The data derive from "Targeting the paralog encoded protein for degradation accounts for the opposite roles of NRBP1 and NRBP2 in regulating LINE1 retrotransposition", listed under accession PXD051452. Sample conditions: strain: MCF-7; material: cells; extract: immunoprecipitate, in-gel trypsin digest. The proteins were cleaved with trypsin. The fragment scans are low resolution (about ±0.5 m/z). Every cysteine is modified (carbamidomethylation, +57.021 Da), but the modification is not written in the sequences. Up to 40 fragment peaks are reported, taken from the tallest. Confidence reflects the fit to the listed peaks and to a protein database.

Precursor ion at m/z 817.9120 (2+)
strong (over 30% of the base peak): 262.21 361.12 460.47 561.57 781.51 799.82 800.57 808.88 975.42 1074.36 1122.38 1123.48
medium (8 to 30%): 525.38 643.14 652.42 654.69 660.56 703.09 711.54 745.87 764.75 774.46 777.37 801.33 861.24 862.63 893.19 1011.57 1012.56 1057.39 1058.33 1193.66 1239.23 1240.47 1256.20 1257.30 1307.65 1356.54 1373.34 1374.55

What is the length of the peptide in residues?
The peptide has 15 residues.

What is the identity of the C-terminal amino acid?
Arginine [R].

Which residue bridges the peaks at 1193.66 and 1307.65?
For a gap of 113.99, the match is asparagine (N), with residue mass 114.04.

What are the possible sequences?
VLDNAM[+15.9949]NSNVTVVSR
Chance of being right: 99%

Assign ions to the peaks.
- y2, 262.21
- y3, 361.12
- y4, 460.47
- y6, 660.56
- y10, 1122.38
- y11, 1193.66
- y12, 1307.65
- y12(2+), 654.69
- b10, 1074.36
- y13-H2O(2+), 703.09
- b6-NH3, 643.14
- b10-NH3, 1057.39
- b13-NH3, 1356.54
- y5 or y10(2+), 561.57
- y7 or b7, 774.46
- b8 or y8, 861.24
- y9 or b9, 975.42
- precursor-H2O(2+), 808.88
- b10-NH3 13C, 1058.33
- y10 13C, 1123.48

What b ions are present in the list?
b10.

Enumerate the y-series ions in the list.
y2, y3, y4, y6, y10, y11 and y12.